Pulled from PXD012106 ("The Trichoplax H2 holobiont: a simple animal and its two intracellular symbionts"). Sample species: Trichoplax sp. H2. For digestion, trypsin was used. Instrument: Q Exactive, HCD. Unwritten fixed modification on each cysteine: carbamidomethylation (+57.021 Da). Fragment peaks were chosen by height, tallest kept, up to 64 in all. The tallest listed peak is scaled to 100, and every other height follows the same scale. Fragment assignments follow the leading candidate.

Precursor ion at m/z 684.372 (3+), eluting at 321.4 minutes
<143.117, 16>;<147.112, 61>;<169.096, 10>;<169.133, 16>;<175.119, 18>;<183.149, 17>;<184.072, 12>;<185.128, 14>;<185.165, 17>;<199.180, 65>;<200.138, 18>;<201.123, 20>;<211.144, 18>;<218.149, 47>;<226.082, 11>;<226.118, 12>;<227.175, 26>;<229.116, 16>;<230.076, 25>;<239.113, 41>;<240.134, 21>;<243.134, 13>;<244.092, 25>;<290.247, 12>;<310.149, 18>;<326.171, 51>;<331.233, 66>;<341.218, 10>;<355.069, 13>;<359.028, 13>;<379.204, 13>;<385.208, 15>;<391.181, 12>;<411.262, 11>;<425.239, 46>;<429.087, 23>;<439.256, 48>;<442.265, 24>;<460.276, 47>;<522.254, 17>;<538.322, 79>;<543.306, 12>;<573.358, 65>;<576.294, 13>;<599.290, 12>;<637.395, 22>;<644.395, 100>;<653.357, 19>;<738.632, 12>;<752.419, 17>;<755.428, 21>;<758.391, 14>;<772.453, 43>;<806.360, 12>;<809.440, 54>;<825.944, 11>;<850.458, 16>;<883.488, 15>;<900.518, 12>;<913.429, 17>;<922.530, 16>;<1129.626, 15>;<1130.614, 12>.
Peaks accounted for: y1 at 147.112, a2 at 169.133, internal PI-CO at 183.149, internal AL at 185.128, y2-H2O at 200.138, y2-NH3 at 201.123, internal PI at 211.144, y2 at 218.149, internal ID at 229.116, internal ND at 230.076, internal LE at 243.134, internal DQ at 244.092, internal PID at 326.171, y3 at 331.233, internal IVDG at 385.208, b4 at 425.239, internal PIDI at 439.256, y4-H2O at 442.265, y4 at 460.276, b5 at 538.322, y5 at 573.358, b6 at 637.395, y6 at 644.395, b7 at 752.419, y7-NH3 at 755.428, y7 at 772.453, b8 at 809.440, y8-NH3 at 883.488, y8 at 900.518, b9 at 922.530
Candidate: VPIDIVDGINDQQALELAK, 0.98
Formula: C90H151N23O31 | Theoretical neutral mass: 2050.0946 Da | Share of listed intensity explained: 65% | Bond coverage: 14 of 18 | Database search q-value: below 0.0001 | Protein match: Succinate--CoA ligase [GDP-forming] subunit beta, mitochondrial (TRIADDRAFT_55336, B3RUL6) | Position in protein: 187-205 | Residues whose order the peaks leave open: V1-D4, N10-D11